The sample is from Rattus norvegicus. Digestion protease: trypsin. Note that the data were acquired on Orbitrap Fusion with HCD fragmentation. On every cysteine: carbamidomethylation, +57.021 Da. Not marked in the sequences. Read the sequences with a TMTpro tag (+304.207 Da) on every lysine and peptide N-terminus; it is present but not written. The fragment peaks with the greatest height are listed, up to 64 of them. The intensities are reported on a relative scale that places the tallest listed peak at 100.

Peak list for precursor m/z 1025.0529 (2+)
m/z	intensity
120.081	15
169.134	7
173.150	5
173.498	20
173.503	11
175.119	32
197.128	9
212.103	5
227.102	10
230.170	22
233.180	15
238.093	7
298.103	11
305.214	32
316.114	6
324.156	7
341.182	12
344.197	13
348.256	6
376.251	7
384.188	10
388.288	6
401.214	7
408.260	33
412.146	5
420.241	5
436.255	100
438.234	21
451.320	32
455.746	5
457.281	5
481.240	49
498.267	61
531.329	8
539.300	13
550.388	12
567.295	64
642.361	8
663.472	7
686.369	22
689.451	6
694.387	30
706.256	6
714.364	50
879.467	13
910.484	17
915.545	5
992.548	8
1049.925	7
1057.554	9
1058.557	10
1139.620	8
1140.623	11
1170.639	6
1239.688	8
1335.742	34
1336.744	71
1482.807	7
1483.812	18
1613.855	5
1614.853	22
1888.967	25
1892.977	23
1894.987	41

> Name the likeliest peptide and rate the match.
MMFPVFLGQPVPPER
Estimated confidence: 0.99

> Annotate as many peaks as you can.
immonium F: 120.081
internal-PV-CO: 169.134
y1: 175.119
internal-PV: 197.128
internal-PE: 227.102
tag ion: 305.214
internal-PPE: 324.156
internal-FPV: 344.197
y3-NH3: 384.188
y3: 401.214
a1: 408.260
b1: 436.255
internal-PVFL: 457.281
y4-NH3: 481.240
y4: 498.267
a2: 539.300
b2: 567.295
internal-PVFLGQ: 642.361
a3: 686.369
y6: 694.387
b3: 714.364
y8: 879.467
b5: 910.484
y9: 992.548
b6: 1057.554
b6 isotope: 1058.557
y10: 1139.620
y10 isotope: 1140.623
b7: 1170.639
y12: 1335.742
y13: 1482.807
y14: 1613.855

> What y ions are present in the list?
y1, y3, y4, y6, y8, y9, y10, y12, y13 and y14.

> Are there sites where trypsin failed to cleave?
Missed cleavages: none.

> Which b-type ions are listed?
b1, b2, b3, b5, b6 and b7.

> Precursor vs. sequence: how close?
The theoretical m/z is 1025.0529, which gives an error of 0.0 ppm.